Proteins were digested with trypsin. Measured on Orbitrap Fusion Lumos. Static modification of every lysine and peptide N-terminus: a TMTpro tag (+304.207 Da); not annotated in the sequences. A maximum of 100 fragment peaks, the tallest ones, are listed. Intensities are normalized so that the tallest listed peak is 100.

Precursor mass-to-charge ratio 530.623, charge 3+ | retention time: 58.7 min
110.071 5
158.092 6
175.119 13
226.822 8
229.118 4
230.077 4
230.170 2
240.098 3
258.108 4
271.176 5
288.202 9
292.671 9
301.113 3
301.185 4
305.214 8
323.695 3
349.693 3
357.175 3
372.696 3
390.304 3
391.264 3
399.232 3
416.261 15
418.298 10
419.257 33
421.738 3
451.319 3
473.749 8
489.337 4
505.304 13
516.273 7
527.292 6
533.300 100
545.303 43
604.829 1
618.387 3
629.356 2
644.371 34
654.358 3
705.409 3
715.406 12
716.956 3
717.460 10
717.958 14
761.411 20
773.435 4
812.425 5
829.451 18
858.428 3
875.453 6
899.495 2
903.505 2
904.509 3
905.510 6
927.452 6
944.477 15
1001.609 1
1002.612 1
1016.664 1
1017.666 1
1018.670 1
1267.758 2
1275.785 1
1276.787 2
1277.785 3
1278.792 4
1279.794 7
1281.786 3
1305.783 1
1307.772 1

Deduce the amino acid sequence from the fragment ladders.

From precursor m/z 530.623 and charge 3+, the neutral mass comes to 1588.847 Da.

y series from the C-terminal end, starting value H2O + H+ (19.018):
y1 175.119: +156.101 = R
y2 288.202: +113.083 = L/I
y3 416.261: +128.059 = Q
y4 545.303: +129.042 = E
y5 644.371: +99.068 = V
y6 715.406: +71.035 = A
y7 829.451: +114.045 = N
y8 944.477: +115.026 = D
Difference between MH+ and the last y ion: 645.38 = a gap, not read here

Here is the b series, read from the N-terminus and starting from a proton (1.007):
b1 419.257: +418.250 = N with the terminal +304.21
b2 533.300: +114.043 = N
b4 761.411: +228.111 = a gap, perhaps D + L/I, or E + V, or M + P
b5 875.453: +114.042 = N

Joining the ladders at b 533.300 and y 944.477: 113.08 = L/I

Peptide: NNLDNAVEQLR | calculated mass: 1588.849 Da. The steps do not tell L from I, so the letters chosen there are not shown by the ladders.

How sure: high
Matched peaks:
ion	m/z
b2	533.300
y4	545.303
y5	644.371
b1	419.257
b4	761.411
y7	829.451
y8	944.477
y3	416.261
y1	175.119
a2	505.304
y6	715.406
y2	288.202
tag ion	305.214
b2-NH3	516.273
b5	875.453
y8-NH3	927.452
y4-H2O	527.292
y1-NH3	158.092
y2-NH3	271.176
y7-NH3	812.425
int(DN)	230.077
int(LD)	229.118
int(EQ)	258.108
int(DNA)	301.113
int(EQ-H2O)	240.098
a3	618.387
b5-NH3	858.428
y3-NH3	399.232
a1	391.264
int(VEQ)	357.175
y6-NH3(2+)	349.693
b3-NH3	629.356